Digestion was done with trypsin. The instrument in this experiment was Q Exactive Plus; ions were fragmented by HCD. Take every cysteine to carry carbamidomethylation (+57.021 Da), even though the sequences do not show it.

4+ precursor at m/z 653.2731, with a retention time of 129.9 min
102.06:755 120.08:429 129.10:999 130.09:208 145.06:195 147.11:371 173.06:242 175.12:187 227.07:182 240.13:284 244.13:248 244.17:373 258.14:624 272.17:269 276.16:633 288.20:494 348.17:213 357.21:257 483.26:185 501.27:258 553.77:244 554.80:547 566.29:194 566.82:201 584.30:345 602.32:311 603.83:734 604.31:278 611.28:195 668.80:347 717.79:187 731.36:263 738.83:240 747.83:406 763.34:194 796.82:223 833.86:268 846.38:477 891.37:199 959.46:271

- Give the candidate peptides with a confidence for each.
  1. KDLGSTEDGDGTDDFLT(+79.97)DKEDEK - firm, 99%

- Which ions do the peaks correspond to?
  147.11 (y1) | 276.16 (y2) | 763.34 (y6) | 717.79 (y11 2+) | 796.82 (y13 2+) | 244.13 (b2) | 357.21 (b3) | 501.27 (b5) | 602.32 (b6) | 731.36 (b7) | 846.38 (b8) | 833.86 (b16 2+) | 129.10 (y1-H2O) | 130.09 (y1-NH3) | 258.14 (y2-H2O) | 959.46 (y8-H3PO4) | 553.77 (y9-H3PO4 2+) | 611.28 (y10-H3PO4 2+) | 668.80 (y11-H3PO4 2+) | 747.83 (y13-H3PO4 2+) | 891.37 (y16-H3PO4 2+) | 483.26 (b5-H2O) | 584.30 (b6-H2O) | 145.06 (int. GS) | 173.06 (int. DG) | 102.06 (imm E) | 120.08 (imm F)

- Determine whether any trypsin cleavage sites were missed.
  Number missed: 2, directly after K1 and K19.

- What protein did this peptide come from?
  Surfeit locus protein 2 (SURF2, Q15527), residues 179 to 201.

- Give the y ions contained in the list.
  y1, y2, y6, y11 and y13.